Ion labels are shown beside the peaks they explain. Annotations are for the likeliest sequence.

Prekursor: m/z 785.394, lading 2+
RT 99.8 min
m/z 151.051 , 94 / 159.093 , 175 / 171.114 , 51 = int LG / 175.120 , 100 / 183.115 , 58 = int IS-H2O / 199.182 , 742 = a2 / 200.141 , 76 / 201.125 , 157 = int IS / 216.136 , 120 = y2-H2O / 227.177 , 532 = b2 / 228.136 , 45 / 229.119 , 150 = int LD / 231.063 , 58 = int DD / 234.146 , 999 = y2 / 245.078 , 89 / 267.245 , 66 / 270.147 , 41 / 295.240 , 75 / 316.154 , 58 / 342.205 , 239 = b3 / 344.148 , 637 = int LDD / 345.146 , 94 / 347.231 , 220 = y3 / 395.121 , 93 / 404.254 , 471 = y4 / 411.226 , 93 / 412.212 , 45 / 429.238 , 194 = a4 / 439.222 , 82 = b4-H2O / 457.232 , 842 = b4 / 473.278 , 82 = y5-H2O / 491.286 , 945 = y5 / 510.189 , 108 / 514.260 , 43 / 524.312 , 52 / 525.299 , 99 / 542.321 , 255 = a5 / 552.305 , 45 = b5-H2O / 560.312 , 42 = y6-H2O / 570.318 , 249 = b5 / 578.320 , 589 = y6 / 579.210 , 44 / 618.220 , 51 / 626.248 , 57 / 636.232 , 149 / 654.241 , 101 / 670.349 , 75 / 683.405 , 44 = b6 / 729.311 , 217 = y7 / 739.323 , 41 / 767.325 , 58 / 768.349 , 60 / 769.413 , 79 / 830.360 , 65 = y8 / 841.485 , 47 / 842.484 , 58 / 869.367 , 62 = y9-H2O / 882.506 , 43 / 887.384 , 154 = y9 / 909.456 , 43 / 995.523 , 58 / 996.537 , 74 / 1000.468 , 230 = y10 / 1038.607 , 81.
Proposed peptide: ILDDILGTC(triox)SSGISK
Estimated probability: 0.90
Elemental formula: C64H112N16O27S; Cleavages seen: 12 of 14; Observed mass: 1568.773 Da

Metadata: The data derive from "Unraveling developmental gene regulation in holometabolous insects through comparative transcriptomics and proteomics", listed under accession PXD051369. Biological source: Bombyx mori. Conditions of this sample: material: whole animal; time: egg, freshly laid (white); stage: egg. enzyme=trypsin. Tandem mass spectra were obtained on Orbitrap Exploris 480 by means of HCD fragmentation.